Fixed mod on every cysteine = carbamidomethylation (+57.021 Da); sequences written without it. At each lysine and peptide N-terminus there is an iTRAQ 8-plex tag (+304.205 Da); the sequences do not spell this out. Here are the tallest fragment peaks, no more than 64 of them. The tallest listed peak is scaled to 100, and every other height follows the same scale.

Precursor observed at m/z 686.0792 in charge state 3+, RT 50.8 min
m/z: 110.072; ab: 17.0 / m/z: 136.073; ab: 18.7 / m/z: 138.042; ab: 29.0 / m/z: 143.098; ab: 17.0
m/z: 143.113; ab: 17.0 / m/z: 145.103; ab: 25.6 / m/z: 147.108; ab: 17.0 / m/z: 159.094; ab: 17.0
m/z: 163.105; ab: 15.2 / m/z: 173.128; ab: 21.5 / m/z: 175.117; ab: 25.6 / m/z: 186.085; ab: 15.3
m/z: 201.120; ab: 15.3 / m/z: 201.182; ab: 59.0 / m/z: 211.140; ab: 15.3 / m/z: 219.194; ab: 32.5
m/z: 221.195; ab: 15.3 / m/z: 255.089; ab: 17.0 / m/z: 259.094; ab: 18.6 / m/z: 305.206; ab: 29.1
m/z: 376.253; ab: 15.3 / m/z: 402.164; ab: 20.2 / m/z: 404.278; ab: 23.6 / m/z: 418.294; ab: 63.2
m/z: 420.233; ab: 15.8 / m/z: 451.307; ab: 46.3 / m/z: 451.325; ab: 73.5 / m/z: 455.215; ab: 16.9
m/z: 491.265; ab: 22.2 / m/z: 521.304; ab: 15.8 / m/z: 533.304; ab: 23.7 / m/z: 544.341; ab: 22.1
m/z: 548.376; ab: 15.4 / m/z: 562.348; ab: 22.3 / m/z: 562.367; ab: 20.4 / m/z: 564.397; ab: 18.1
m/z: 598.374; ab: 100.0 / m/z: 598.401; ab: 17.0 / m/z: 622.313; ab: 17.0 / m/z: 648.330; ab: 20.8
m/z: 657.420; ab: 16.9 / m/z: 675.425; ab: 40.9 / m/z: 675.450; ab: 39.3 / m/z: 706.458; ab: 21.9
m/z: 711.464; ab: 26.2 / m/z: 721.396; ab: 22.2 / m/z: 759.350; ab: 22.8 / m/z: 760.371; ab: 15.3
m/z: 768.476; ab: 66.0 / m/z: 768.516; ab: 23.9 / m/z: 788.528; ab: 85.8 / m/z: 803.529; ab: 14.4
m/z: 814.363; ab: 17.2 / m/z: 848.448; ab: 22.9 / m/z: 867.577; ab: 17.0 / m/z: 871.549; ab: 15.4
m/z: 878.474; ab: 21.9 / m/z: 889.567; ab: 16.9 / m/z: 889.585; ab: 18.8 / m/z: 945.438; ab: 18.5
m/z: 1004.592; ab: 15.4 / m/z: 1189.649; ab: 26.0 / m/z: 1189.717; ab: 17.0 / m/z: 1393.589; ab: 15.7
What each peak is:
m/z 451.325: y1
m/z 711.464: y3
m/z 867.577: y5
m/z 418.294: b1
m/z 562.348: b3
m/z 675.425: b4
m/z 788.528: b5
m/z 889.567: b6
m/z 1004.592: b7
m/z 544.341: b3-H2O
m/z 657.420: b4-H2O
m/z 871.549: b6-H2O
m/z 402.164: internal TDGQ
Call: LGSILTDGQVGIFK (secure, 98%)
Chemical formula: C80[13C]14H158N22[15N]2O26
Calculated monoisotopic mass: 2055.2189 Da
Precursor mass error: -1.5 ppm
Observed mass: 2055.216 Da
Order taken from the database: G2-S3, G8-Q9, V10-G11, I12-F13

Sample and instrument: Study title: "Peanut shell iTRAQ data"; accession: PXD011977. Species: Arachis hypogaea. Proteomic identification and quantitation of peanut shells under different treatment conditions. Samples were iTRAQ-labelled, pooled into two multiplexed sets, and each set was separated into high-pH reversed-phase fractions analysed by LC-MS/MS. Conditions of this sample: run type: fraction series; material: shell; extract: high-pH reversed-phase peptide fraction; itraq channels: mixed treatment conditions. Proteins were subjected to digestion with trypsin. Data were collected on TripleTOF 5600.